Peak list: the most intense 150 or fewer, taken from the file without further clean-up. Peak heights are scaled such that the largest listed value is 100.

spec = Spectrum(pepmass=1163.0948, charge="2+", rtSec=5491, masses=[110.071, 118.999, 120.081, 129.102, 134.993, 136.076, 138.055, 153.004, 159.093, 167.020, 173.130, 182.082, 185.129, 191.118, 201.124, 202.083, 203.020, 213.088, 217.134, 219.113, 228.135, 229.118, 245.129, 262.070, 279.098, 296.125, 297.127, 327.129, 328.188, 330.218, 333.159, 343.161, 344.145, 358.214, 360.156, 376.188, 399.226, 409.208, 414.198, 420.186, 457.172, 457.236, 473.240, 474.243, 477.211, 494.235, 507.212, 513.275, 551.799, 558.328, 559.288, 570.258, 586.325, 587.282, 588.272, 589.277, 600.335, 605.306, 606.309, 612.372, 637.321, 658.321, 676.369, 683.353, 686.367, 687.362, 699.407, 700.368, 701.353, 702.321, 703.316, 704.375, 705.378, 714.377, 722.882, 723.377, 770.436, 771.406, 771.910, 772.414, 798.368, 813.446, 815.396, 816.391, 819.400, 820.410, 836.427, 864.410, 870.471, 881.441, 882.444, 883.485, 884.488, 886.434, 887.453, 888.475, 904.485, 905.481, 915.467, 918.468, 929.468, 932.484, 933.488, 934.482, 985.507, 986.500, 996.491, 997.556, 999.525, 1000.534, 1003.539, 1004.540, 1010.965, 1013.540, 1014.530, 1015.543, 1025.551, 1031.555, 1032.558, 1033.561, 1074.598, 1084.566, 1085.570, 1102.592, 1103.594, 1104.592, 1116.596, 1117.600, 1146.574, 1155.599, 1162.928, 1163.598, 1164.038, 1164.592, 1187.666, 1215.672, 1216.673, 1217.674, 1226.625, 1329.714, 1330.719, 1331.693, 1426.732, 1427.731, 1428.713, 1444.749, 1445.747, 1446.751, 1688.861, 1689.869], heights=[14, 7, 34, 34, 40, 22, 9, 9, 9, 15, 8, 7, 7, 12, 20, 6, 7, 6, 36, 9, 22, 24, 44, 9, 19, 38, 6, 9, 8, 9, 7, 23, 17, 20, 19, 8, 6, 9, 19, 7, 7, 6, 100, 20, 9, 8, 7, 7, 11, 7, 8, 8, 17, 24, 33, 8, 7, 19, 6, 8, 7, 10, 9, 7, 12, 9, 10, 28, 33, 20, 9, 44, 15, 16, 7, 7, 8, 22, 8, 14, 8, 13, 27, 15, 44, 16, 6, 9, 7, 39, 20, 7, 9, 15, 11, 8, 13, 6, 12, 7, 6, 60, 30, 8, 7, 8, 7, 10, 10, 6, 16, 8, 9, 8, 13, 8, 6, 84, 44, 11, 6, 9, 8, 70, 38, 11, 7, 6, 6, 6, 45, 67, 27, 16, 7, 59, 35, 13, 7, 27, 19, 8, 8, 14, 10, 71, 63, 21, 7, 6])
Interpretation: AFNSGKVDIVAINDPFIDLNY
Assignment confidence: 0.99
PTMs: none; Theoretical neutral mass: 2324.1689 Da; Error: +2.7 ppm; Bond coverage: 18 of 20; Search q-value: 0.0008; Source protein: Glyceraldehyde-3-phosphate dehydrogenase (GAPDH, P04406); Taxon: Homo sapiens; Neutral mass: 2324.175 Da; Residues the ladder does not order: A1-F2, I17-D18
Peak annotations: 182.082 y1, 296.125 y2, 409.208 y3, 637.321 y5, 881.441 y7, 219.113 b2, 333.159 b3, 420.186 b4, 477.211 b5, 605.306 b6, 704.375 b7, 819.400 b8, 932.484 b9, 1031.555 b10, 1102.592 b11, 551.799 b11++, 1215.672 b12, 1329.714 b13, 1444.749 b14, 722.882 b14++, 771.406 b15++, 1688.861 b16, 279.098 y2-NH3, 507.212 y4-NH3, 864.410 y7-NH3, 588.272 b6-NH3, 686.367 b7-H2O, 915.467 b9-NH3, 1013.540 b10-H2O, 1014.530 b10-NH3, 1426.732 b14-H2O, 1427.731 b14-NH3, 836.427 b16-NH3++, 191.118 a2, 904.485 a9, 1074.598 a11, 185.129 int. AI, 201.124 int. DI-CO, 202.083 int. NS, 213.088 int. DP, 217.134 int. PF-CO, 228.135 int. IN, 229.118 int. DI, 245.129 int. PF, 327.129 int. NDP, 328.188 int. VDI, 343.161 int. IND, 358.214 int. PFI, 360.156 int. DPF, 376.188 int. FID, 399.226 int. DIVA, 414.198 int. AIND, 473.240 int. DPFI, 586.325 int. PFIDL, 700.368 int. PFIDLN, 120.081 F immonium, 136.076 Y immonium, 297.127 y2 13C, 474.243 int. DPFI 13C, 589.277 b6-NH3 13C, 606.309 b6 13C, 705.378 b7 13C, 771.910 b15++ 13C, 820.410 b8 13C, 882.444 y7 13C, 905.481 a9 13C, 933.488 b9 13C, 1032.558 b10 13C, 1033.561 b10 13C2, 1103.594 b11 13C, 1104.592 b11 13C2, 1216.673 b12 13C, 1217.674 b12 13C2, 1330.719 b13 13C, 1445.747 b14 13C, 1446.751 b14 13C2, 1689.869 b16 13C

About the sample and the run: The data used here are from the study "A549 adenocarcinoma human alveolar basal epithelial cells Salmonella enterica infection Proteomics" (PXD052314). The study covers Escherichia coli and Homo sapiens. The study asks whether proteasome-derived peptides act as antimicrobial defense peptides and how proteasome composition changes during bacterial infection. A549 lung epithelial cells were infected with Salmonella enterica for 1 or 4 hours in triplicate and analysed by whole-cell shotgun proteomics, peptidomics of proteasome-derived peptides (MAPP) and proteasome pull-down proteomics. Recorded for this sample: strain: A549; material: cells. The analysis was done without digesting the sample with a protease. Mass spectrometer: Orbitrap Exploris 480. Fragmentation method: HCD.